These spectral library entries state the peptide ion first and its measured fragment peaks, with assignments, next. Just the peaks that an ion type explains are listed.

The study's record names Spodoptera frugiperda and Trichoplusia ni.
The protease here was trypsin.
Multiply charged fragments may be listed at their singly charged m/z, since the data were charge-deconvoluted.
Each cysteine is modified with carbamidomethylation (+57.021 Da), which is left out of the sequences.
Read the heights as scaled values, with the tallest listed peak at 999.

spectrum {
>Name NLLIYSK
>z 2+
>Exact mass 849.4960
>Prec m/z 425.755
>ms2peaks
129.102;352 [y1-H2O]
130.086;159 [y1-NH3]
136.076;244 [imm(Y)]
147.113;304 [y1]
199.180;243 [int LL-CO]
200.139;999 [a2]
211.108;28 [b2-NH3]
216.134;143 [y2-H2O]
223.108;39 [int YS-CO]
227.175;226 [int LL]
228.134;153 [b2]
234.145;577 [y2]
249.160;77 [int IY-CO]
251.103;66 [int YS]
277.155;56 [int IY]
323.208;22 [b3-H2O]
341.218;69 [b3]
364.188;28 [int IYS]
379.197;68 [y3-H2O]
390.238;32 [int LIY]
397.208;560 [y3]
477.270;22 [int LIYS]
492.283;19 [y4-H2O]
510.292;287 [y4]
623.378;193 [y5]
}
Chance of being right: 0.85
Runners-up: NLLLYSK (0.15)

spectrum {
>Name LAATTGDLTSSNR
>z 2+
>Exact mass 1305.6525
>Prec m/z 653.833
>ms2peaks
145.097;79 [int AT-CO]
157.134;545 [a2]
173.092;156 [int AT]
175.119;187 [y1]
185.093;127 [int TT-H2O]
185.129;999 [b2]
197.129;55 [int LT-H2O]
203.103;50 [int TT]
215.139;66 [int LT]
226.119;119 [int AAT-H2O]
244.130;71 [int AAT]
256.166;235 [b3]
274.103;74 [int TGD]
339.204;72 [b4-H2O]
376.192;109 [y3]
463.226;250 [y4]
564.274;428 [y5]
677.358;589 [y6]
792.385;205 [y7]
849.406;753 [y8]
932.445;52 [y9-H2O]
950.454;685 [y9]
1033.494;57 [y10-H2O]
1051.502;436 [y10]
1104.527;75 [y11-H2O]
1122.540;394 [y11]
1193.576;105 [y12]
}
Chance of being right: 0.99